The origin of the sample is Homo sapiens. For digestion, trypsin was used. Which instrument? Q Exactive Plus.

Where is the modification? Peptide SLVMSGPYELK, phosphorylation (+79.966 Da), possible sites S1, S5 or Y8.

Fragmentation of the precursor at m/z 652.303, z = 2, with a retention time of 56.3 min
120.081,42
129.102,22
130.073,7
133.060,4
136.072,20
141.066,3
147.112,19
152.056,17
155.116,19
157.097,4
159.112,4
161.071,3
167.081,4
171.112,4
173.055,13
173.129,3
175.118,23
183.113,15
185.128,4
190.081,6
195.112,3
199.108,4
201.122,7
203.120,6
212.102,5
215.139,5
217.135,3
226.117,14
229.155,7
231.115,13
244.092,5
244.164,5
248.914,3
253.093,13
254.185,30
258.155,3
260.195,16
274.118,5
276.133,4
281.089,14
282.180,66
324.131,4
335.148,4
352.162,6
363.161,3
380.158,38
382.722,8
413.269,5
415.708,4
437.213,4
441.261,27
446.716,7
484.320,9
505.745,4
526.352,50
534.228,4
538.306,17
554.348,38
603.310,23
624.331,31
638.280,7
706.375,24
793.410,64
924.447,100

S1 accounts for b3 at 380.158, y7 at 793.410 and y8 at 924.447, which S5 cannot do. Supporting ion data: b3 at 380.158, y7 at 793.410 and y8 at 924.447. Fit: S1, not Y8. The modification is assigned to S1: S(+79.97)LVMSGPYELK.

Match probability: 0.99
Interpreted peaks: y1 147.112, y2 260.195, y6 706.375, y7 793.410, y8 924.447, b2 281.089, b3 380.158, y1-H2O 129.102, b2-H3PO4 183.113, b3-H3PO4 282.180, a2 253.093, a3 352.162, precursor-H3PO4²⁺ 603.310, internal-VM-CO 203.120, internal-VM 231.115